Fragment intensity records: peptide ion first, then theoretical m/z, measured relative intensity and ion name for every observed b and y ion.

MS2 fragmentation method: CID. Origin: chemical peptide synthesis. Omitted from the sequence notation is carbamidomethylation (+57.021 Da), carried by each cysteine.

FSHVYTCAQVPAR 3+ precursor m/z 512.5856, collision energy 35
172.108 5 y3(2+)
175.119 3 y1
221.642 2 y4(2+)
235.108 1 b2
236.121 1 b4(2+)
246.156 1 y2
285.672 8 y5(2+)
317.653 1 b5(2+)
321.190 5 y6(2+)
343.209 100 y3
368.177 1 b6(2+)
372.167 1 b3
401.205 7 y7(2+)
442.277 55 y4
448.192 20 b7(2+)
451.729 6 y8(2+)
471.235 3 b4
483.711 49 b8(2+)
533.261 10 y9(2+)
547.740 78 b9(2+)
570.336 50 y5
597.274 79 b10(2+)
634.298 5 b5
641.373 15 y6
645.800 1 b11(2+)
651.325 1 y11(2+)
681.319 1 b12(2+)
694.841 1 y12(2+)
735.346 5 b6
801.404 1 y7
895.377 8 b7
902.451 1 y8
966.414 8 b8
1065.515 1 y9
1094.472 4 b9
1193.541 2 b10

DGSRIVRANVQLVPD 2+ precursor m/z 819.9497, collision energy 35
231.098 1 y2
260.088 1 b3
330.166 1 y3
416.189 1 b4
428.243 1 b8(2+)
443.250 1 y4
485.265 1 b9(2+)
506.283 1 y9(2+)
529.273 1 b5
534.799 1 b10(2+)
571.309 1 y5
598.828 4 b11(2+)
612.359 1 y11(2+)
628.341 1 b6
655.370 5 b12(2+)
670.377 1 y6
704.905 32 b13(2+)
733.926 1 y13(2+)
753.431 11 b14(2+)
762.436 100 y14(2+)
784.420 3 y7
784.442 3 b7
855.457 1 y8
855.480 1 b8
969.522 1 b9
1011.558 1 y9
1068.591 1 b10
1110.627 1 y10
1196.649 1 b11
1223.711 1 y11
1309.734 1 b12
1379.812 1 y12
1408.802 1 b13
1466.844 1 y13
1523.865 1 y14

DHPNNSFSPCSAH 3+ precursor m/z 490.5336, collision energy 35
156.077 12 y1
227.114 2 y2
237.592 1 y4(2+)
253.093 13 b2
286.118 65 y5(2+)
289.620 1 b5(2+)
314.146 3 y3
329.634 44 y6(2+)
333.136 27 b6(2+)
350.146 2 b3
403.169 13 y7(2+)
406.670 33 b7(2+)
446.685 19 y8(2+)
450.186 100 b8(2+)
464.189 15 b4
474.177 13 y4
498.712 1 b9(2+)
503.706 2 y9(2+)
571.229 85 y5
578.232 7 b5
609.254 3 y11(2+)
622.243 3 b11(2+)
657.762 8 b12(2+)
658.261 77 y6
665.264 22 b6
677.783 2 y12(2+)
805.330 14 y7
812.332 16 b7
892.362 1 y8
899.364 17 b8

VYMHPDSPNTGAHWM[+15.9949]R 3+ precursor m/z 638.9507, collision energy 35
263.139 4 b2
266.123 1 b4(2+)
322.154 1 y2
323.150 5 y4(2+)
372.163 1 b6(2+)
387.179 3 y6(2+)
394.180 2 b3
464.205 3 b8(2+)
508.234 23 y3
521.227 3 b9(2+)
531.238 24 b4
543.251 6 y9(2+)
571.750 4 b10(2+)
586.767 13 y10(2+)
600.261 14 b11(2+)
628.291 2 b5
644.280 1 y11(2+)
645.293 4 y4
692.807 100 y12(2+)
704.309 9 b13(2+)
716.330 6 y5
743.318 8 b6
761.336 16 y13(2+)
773.351 13 y6
797.349 4 b14(2+)
826.856 13 y14(2+)
830.350 5 b7
870.867 3 b15(2+)
874.399 10 y7
908.388 4 y15(2+)
927.403 1 b8
988.442 1 y8
1041.446 2 b9
1085.495 1 y9
1142.494 1 b10
1172.527 1 y10
1199.515 1 b11
1270.552 2 b12
1287.553 1 y11
1384.606 1 y12